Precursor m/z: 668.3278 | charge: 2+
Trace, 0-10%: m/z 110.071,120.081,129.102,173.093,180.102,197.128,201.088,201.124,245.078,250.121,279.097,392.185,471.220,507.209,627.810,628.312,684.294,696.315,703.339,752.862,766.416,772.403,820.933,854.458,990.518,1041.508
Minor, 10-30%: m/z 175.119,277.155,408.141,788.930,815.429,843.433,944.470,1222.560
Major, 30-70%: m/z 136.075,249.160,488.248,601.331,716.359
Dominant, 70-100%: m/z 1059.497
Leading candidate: IYDEVDLPSER
Reliability: secure, 99%
PTMs: none
Calculated mass: 1334.6354 Da
Protein match: Transmembrane protein (TGME49_204310, S8GDY9)
Location: 1092-1102
Organism: Toxoplasma gondii
Neutral mass: 1334.641 Da
Residues whose order the peaks leave open: P8-E10
Ions assigned:
* 175.12 = y1 +R
* 488.25 = y4 +PSE
* 601.33 = y5 +L
* 716.36 = y6 +D
* 815.43 = y7 +V
* 944.47 = y8 +E
* 1059.50 = y9 +D
* 1222.56 = y10 +Y
* 277.16 = b2 +IY
* 392.19 = b3 +D
* 471.22 = y4-NH3
* 249.16 = a2
* 245.08 = internal-DE
* 279.10 = internal-YD
* 408.14 = internal-YDE
* 507.21 = internal-YDEV
* 136.08 = immonium Y

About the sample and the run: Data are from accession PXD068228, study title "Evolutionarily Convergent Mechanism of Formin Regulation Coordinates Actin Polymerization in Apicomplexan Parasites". The sample is from Toxoplasma gondii ME49. Recorded for this sample: strain: ME49; extract: in-gel tryptic digest. Cleavage enzyme: trypsin. MS/MS acquired on Orbitrap Eclipse.